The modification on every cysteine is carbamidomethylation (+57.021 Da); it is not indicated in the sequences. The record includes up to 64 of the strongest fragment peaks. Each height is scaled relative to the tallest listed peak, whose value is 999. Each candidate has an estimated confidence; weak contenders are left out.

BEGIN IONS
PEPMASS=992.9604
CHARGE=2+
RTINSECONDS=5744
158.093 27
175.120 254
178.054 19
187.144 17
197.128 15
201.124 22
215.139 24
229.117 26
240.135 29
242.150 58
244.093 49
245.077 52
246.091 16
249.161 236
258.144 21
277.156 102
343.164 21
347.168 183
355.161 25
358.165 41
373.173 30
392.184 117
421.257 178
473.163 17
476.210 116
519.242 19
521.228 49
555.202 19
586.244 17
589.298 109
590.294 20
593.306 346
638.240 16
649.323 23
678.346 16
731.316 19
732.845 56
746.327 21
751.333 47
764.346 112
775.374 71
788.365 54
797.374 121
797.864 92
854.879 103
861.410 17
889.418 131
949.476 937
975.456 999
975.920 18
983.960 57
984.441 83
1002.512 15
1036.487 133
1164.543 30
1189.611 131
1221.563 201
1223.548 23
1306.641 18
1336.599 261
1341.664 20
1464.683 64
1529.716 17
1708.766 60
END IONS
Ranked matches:
1. YIDEKDGQFNWLEGDR	confident, 99%
Chemical formula: C88H125N23O30
Monoisotopic mass: 1983.8963 Da
Error: +5.0 ppm
Bond coverage: 13 of 15
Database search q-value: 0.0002
Protein match: FERM domain-containing protein (NEMVEDRAFT_v1g176215, A7T1E3)
Protein's organism: Nematostella vectensis
Assignments: y(1) = 175.120, y(3) = 347.168, y(4) = 476.210, y(5) = 589.298, y(6) = 775.374, y(7) = 889.418, y(8) = 1036.487, y(9) = 1164.543, y(10) = 1221.563, y(11) = 1336.599, y(12) = 1464.683, y(12)²⁺ = 732.845, y(13)²⁺ = 797.374, y(14) = 1708.766, y(14)²⁺ = 854.879, b(2) = 277.156, b(3) = 392.184, b(4) = 521.228, b(5) = 649.323, b(6) = 764.346, y(1)-NH3 = 158.093, y(13)-H2O²⁺ = 788.365, b(6)-H2O = 746.327, a(2) = 249.161, p-H2O²⁺ = 983.960, p-NH3²⁺ = 984.441, ID-CO internal = 201.124, ID internal = 229.117, EK-H2O internal = 240.135, DE internal = 245.077, EK internal = 258.144, DEK-H2O internal = 355.161, DEK internal = 373.173

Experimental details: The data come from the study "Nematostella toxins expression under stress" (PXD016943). Taxon: Nematostella vectensis. Experimental condition: material: whole polyps (3 females pooled); strain: North Carolina population; treatment: control (20 °C, normal conditions). The proteins had been digested by trypsin. Peptides were fragmented with HCD and the spectra were recorded on Q Exactive.